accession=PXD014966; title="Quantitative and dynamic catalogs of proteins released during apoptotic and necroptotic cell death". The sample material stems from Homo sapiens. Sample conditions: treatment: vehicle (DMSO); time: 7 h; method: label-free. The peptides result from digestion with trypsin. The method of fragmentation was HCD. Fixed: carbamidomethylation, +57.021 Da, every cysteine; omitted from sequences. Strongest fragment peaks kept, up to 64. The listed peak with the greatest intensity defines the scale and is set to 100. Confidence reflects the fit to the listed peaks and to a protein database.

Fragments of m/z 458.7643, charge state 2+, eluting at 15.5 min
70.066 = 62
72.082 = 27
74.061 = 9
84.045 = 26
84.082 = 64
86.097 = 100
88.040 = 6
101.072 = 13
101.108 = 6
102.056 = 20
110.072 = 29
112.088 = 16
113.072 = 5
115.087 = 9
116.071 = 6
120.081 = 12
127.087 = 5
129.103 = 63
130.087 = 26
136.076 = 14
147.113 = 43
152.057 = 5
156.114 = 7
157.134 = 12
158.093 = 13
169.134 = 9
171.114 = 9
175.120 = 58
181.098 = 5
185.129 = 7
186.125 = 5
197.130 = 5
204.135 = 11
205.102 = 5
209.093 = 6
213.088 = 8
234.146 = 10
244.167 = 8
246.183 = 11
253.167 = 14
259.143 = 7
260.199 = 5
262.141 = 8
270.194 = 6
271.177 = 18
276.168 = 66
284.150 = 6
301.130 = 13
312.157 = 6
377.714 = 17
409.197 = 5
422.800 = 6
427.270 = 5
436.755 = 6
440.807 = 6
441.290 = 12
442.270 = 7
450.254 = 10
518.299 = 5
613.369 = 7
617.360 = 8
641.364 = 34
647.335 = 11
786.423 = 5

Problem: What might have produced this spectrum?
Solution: IRELETR
Confidence in the match: very likely

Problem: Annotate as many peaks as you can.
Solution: 175.120 y1, 276.168 y2, 518.299 y4, 647.335 y5, 270.194 b2, 641.364 b5, 158.093 y1-NH3, 259.143 y2-NH3, 253.167 b2-NH3, 613.369 a5, 450.254 precursor-NH3++, 74.061 T immonium, 84.045 E-H2O immonium, 86.097 L/I immonium, 102.056 E immonium, 112.088 R-NH3 immonium

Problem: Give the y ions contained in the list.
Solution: y1, y2, y4 and y5.

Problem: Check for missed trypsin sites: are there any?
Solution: The enzyme failed to cut after R2, giving a count of 1.

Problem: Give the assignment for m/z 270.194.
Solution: The peak at m/z 270.194 belongs to b2, i.e. the first 2 residues (IR), charge 1+.

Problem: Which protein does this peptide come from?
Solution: Unconventional myosin-XVIIIa (MYO18A, Q92614), residues 1824 to 1830.